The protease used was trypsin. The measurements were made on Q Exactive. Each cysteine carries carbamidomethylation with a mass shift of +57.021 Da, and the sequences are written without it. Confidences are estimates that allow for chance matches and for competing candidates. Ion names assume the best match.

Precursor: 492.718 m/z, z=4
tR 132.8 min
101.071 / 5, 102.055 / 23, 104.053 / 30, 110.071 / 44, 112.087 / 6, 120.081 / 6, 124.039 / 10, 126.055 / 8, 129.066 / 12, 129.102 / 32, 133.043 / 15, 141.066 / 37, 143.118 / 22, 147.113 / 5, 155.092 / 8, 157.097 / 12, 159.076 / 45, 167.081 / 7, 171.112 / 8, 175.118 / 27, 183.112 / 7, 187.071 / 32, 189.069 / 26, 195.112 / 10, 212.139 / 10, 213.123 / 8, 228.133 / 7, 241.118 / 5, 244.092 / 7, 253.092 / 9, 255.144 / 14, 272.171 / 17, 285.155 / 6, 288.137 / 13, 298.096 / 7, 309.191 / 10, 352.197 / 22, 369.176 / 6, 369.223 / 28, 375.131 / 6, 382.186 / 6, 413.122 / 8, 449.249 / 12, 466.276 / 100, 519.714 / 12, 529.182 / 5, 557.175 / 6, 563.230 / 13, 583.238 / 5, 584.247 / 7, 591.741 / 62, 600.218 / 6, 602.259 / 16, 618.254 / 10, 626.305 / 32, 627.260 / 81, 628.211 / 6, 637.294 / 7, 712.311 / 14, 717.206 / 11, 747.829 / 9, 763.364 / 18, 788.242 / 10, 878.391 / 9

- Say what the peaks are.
  101.07 is internal AG-CO | 102.06 is E immonium | 104.05 is M immonium | 110.07 is H immonium | 112.09 is R-NH3 immonium | 129.07 is internal AG | 129.10 is internal GV-CO | 133.04 is C(cam) immonium | 143.12 is internal VA-CO | 157.10 is internal GV | 159.08 is a2 | 171.11 is internal VA | 175.12 is y1 | 187.07 is b2 | 189.07 is internal MG | 195.11 is internal PP | 228.13 is internal GVA | 253.09 is internal DH | 255.14 is y2-NH3 | 272.17 is y2 | 285.16 is internal GVAG | 288.14 is internal MGV | 298.10 is internal HC | 352.20 is y3-NH3 | 369.22 is y3 | 375.13 is b4 | 382.19 is y6++ | 413.12 is internal CDH | 449.25 is y4-NH3 | 466.28 is y4 | 519.71 is y8++ | 563.23 is y9++ | 584.25 is b7-H2O | 591.74 is y10++ | 602.26 is b7 | 618.25 is y11-H2O++ | 626.31 is y5 | 627.26 is y11++ | 712.31 is y13++ | 747.83 is y14++ | 763.36 is y6 | 878.39 is y7

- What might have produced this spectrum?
  GEMGVAGIAGSCDHCPPPR - confident

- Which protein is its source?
  Bm4507, isoform b (Bm4507, A0A0J9XPR8), residues 317 to 335.

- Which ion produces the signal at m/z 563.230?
  At m/z 563.230: y9++, corresponding to the last 9 residues (SCDHCPPPR), charge 2+.

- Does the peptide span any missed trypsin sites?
  It has none.